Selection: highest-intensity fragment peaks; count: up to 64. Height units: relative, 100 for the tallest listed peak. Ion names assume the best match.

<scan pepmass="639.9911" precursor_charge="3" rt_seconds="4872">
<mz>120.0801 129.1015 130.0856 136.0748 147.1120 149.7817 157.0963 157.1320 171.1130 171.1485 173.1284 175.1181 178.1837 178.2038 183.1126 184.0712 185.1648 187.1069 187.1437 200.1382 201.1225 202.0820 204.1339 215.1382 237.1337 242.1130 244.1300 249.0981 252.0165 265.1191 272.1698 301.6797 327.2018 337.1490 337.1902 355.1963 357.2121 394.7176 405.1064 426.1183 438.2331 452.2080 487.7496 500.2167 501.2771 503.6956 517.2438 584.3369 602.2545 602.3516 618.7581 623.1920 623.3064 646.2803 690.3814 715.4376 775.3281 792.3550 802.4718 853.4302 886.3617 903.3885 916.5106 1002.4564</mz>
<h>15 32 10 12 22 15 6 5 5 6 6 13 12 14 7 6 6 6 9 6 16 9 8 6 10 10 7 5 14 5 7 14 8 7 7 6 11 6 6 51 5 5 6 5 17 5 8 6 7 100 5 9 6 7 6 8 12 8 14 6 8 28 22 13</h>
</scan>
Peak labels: 147.11 = y1 +K; 602.35 = y6; 301.68 = y6++; 715.44 = y7 +L; 802.47 = y8 +S; 916.51 = y9 +N; 244.13 = b2 +KD; 357.21 = b3 +I; 517.24 = b4 +C(+57.02); 646.28 = b5 +E; 775.33 = b6 +E; 903.39 = b7 +Q; 1002.46 = b8 +V; 129.10 = y1-H2O; 130.09 = y1-NH3; 584.34 = y6-H2O; 500.22 = b4-NH3; 886.36 = b7-NH3; 242.11 = int PGS; 355.20 = int SLPG
Match: KDIC(+57.02)EEQVNSLPGSITK (prob. 0.99)
Modified residues: carbamidomethylation on C4
Share of listed intensity explained: 46%
Backbone bonds with an ion: 11 of 16
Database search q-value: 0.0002
Organism: Homo sapiens
Observed mass: 1916.951 Da
Order taken from the database: K1-D2, P12-T16

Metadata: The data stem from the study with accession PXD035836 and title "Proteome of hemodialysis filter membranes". The sample is from Homo sapiens. Sample details: material: hemodialysis membrane eluate; clinical group: end stage renal disease; treatment: hemodialysis; extract: chaotropic buffer elution; method: Orbitrap Fusion Lumos. The proteins were cleaved with trypsin. Fragmentation method: HCD.